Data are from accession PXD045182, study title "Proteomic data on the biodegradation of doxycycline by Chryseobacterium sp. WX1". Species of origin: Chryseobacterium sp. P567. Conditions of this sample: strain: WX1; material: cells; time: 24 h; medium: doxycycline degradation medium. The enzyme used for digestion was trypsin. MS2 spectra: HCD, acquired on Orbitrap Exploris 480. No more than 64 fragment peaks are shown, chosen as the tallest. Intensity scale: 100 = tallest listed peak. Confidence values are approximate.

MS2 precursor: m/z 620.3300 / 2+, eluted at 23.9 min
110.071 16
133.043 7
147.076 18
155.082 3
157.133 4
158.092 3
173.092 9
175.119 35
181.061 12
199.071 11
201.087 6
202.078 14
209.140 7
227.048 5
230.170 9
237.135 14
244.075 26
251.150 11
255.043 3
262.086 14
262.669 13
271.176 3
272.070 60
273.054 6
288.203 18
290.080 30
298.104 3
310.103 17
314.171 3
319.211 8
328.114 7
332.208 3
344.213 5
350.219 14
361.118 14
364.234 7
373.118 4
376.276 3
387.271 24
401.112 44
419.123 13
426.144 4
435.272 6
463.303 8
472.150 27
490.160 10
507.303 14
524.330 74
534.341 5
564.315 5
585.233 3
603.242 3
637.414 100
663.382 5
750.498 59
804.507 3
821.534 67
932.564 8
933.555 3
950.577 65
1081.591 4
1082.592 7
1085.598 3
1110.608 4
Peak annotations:
| m/z | ion |
|---|---|
| 175.119 | y1 |
| 288.203 | y2 |
| 387.271 | y3 |
| 524.330 | y4 |
| 637.414 | y5 |
| 319.211 | y5++ |
| 750.498 | y6 |
| 821.534 | y7 |
| 950.577 | y8 |
| 1110.608 | y9 |
| 290.080 | b2 |
| 419.123 | b3 |
| 490.160 | b4 |
| 603.242 | b5 |
| 158.092 | y1-NH3 |
| 271.176 | y2-NH3 |
| 507.303 | y4-NH3 |
| 804.507 | y7-NH3 |
| 932.564 | y8-H2O |
| 933.555 | y8-NH3 |
| 272.070 | b2-H2O |
| 401.112 | b3-H2O |
| 472.150 | b4-H2O |
| 585.233 | b5-H2O |
| 262.086 | a2 |
| 173.092 | int. EA-CO |
| 201.087 | int. EA |
| 209.140 | int. HV-CO |
| 237.135 | int. HV |
| 251.150 | int. IH |
| 314.171 | int. EAI |
| 350.219 | int. IHV |
| 361.118 | int. C[+57.0215]EA |
| 364.234 | int. IIH |
| 435.272 | int. AIIH |
| 463.303 | int. IIHV |
| 110.071 | immonium H |
| 133.043 | immonium C(cam) |
Candidate: EC[+57.0215]EAIIHVLR
Certainty: 99%
Modified residues: carbamidomethylation on C2; Formula: C53H90N16O16S; Matched intensity: 80%; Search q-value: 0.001